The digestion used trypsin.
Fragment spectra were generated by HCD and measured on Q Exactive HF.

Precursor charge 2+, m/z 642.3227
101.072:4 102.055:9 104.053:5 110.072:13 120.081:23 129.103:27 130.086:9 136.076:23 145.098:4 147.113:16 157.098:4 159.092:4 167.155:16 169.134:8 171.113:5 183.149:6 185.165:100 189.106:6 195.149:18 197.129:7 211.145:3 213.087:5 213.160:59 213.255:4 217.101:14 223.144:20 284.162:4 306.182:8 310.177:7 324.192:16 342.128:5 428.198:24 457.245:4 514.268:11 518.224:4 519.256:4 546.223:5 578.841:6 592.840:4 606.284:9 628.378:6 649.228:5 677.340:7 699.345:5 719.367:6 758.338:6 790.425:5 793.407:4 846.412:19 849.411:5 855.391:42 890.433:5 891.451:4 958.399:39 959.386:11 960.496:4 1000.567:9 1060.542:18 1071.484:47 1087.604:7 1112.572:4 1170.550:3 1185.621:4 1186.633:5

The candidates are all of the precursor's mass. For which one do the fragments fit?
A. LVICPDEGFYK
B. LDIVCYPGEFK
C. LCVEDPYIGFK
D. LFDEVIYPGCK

A

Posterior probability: 0.99
Annotated peaks: {"immonium E": 102.055, "immonium F": 120.081, "y(1)-18": 129.103, "y(1)-17": 130.086, "immonium Y": 136.076, "y(1)": 147.113, "a(2)": 185.165, "internal IC-28": 189.106, "b(2)-18": 195.149, "internal PD": 213.087, "b(2)": 213.160, "internal IC": 217.101, "y(2)": 310.177, "internal PDE": 342.128, "y(7)(2+)": 428.198, "y(3)": 457.245, "y(4)": 514.268, "internal PDEGF": 546.223, "y(6)": 758.338, "y(7)": 855.391, "y(8)": 958.399, "y(9)": 1071.484, "y(10)": 1170.550}